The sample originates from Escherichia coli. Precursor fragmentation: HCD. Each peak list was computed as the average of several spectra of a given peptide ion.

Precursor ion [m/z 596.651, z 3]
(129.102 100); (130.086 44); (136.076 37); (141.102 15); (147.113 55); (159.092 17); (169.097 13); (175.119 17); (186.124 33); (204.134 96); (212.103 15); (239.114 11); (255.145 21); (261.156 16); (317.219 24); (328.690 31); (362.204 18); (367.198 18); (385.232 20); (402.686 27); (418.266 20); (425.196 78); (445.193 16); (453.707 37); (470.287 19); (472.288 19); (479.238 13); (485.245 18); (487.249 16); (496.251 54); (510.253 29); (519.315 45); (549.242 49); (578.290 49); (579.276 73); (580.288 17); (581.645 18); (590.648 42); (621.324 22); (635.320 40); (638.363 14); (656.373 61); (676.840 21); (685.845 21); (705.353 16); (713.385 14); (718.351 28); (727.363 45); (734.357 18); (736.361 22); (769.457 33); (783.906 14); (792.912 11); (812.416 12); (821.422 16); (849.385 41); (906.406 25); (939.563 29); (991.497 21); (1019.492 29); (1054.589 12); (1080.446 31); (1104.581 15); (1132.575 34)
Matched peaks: y1-H2O 129.102, y1-NH3 130.086, imm(Y) 136.076, y1 147.113, y2-H2O 186.124, y2 204.134, HT internal 239.114, y3 317.219, y6^2+ 328.690, y7^2+ 385.232, y4 418.266, b6^2+ 425.196, b7-NH3^2+ 445.193, b7^2+ 453.707, y9^2+ 470.287, b8^2+ 510.253, y5 519.315, b4 549.242, precursor-H2O^3+ 590.648, b10^2+ 635.320, y6-H2O 638.363, y6 656.373, b11-H2O^2+ 676.840, b11^2+ 685.845, b12-H2O^2+ 727.363, y7 769.457, b13-H2O^2+ 783.906, b13^2+ 792.912, b14-H2O^2+ 812.416, b14^2+ 821.422, b6 849.385, b7 906.406, y9 939.563, a8 991.497, b8 1019.492, a9 1104.581, b9 1132.575
Rank 1: YRNDK[+58.0055]NGIIHTTIGK - very strong
Elemental formula: C77H126N24O25; Matched intensity: 67%; Bond coverage: 10 of 14; Species: Escherichia coli